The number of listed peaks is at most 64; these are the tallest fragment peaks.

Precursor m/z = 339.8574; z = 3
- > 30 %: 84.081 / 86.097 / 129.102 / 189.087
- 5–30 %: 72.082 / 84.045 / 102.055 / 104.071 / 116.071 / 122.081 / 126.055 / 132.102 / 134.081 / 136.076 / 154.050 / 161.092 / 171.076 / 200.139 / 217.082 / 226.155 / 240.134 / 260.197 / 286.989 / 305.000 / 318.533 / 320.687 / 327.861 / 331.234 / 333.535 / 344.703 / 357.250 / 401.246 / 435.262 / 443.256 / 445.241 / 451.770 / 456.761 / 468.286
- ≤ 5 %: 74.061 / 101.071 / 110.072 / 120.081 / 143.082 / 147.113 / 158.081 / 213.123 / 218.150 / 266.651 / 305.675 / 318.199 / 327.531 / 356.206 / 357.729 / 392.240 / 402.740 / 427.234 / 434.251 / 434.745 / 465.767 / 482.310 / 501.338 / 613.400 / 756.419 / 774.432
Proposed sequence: SESTKQPKL
Match confidence: 99%
Calculated monoisotopic mass: 1016.5502 Da | Explained intensity: 48% | Bond coverage: 7 of 8 | Protein match: DNA polymerase beta (POLB, P06746) | Protein's organism: Homo sapiens | Neutral mass: 1016.550 Da | Order taken from the database: K5-Q6
Fragment ions: {"86.097": "immonium L/I", "84.081": "immonium K-NH3", "189.087": "a2", "132.102": "y1", "401.246": "y7 2+", "217.082": "b2", "357.250": "y3", "84.045": "immonium E-H2O", "260.197": "y2", "102.055": "immonium E", "456.761": "y8-H2O 2+", "468.286": "y4-NH3", "445.241": "int. STKQ", "74.061": "immonium T", "101.071": "immonium Q", "613.400": "y5", "482.310": "int. KQPK", "392.240": "y7-H2O 2+", "465.767": "y8 2+", "357.729": "y6 2+"}

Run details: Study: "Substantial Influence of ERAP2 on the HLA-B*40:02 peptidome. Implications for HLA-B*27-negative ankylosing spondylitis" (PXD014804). Sample organism: Homo sapiens. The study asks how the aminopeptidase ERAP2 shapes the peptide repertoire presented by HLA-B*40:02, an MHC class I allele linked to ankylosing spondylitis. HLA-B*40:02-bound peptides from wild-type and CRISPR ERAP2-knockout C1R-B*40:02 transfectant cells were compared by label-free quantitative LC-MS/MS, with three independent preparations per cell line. Sample conditions: strain: HMy2.C1R transfected with HLA-B*40:02; material: B lymphoblastoid cells; extract: HLA class I-bound peptides (W6/32 immunoaffinity, acid elution). Undigested sample; no protease applied. Acquisition details: instrument Q Exactive, fragmentation HCD.